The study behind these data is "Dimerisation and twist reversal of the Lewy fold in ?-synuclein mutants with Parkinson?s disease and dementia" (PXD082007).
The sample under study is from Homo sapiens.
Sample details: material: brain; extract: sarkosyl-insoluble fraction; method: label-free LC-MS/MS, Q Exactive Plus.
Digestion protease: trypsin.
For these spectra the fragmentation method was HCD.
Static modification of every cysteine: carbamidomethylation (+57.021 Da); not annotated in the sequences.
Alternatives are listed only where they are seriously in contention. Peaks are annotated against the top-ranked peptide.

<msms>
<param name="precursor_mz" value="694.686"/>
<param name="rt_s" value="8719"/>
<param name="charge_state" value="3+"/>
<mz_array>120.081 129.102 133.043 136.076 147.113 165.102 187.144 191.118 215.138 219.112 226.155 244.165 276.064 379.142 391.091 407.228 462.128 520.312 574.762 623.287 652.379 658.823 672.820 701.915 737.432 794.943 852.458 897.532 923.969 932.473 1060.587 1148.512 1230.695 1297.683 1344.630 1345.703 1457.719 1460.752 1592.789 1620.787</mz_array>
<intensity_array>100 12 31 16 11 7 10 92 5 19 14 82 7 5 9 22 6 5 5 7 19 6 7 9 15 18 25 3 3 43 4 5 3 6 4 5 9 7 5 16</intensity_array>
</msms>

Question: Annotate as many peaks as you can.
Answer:
147.113	y1+ +K
244.165	y2+ +P
407.228	y3+ +Y
520.312	y4+ +L
652.379	y11++
701.915	y12++ +V
737.432	y13++ +A
794.943	y14++ +D
852.458	y15++ +D
932.473	y16++ +C
219.112	b2+ +AF
379.142	b3+ +C
129.102	y1-H2O+
226.155	y2-H2O+
191.118	a2+
276.064	int(CD)
391.091	int(CDD)
462.128	int(CDDA)
120.081	immonium F
133.043	immonium C(cam)
136.076	immonium Y

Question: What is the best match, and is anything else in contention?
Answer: AFCDDAVGLRFNPVLYPK 99%

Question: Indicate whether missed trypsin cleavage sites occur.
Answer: missed=1; after R10.

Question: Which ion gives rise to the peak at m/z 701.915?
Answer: m/z 701.915 is y12++: the last 12 residues (VGLRFNPVLYPK), charge 2+.

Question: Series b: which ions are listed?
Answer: b2 and b3.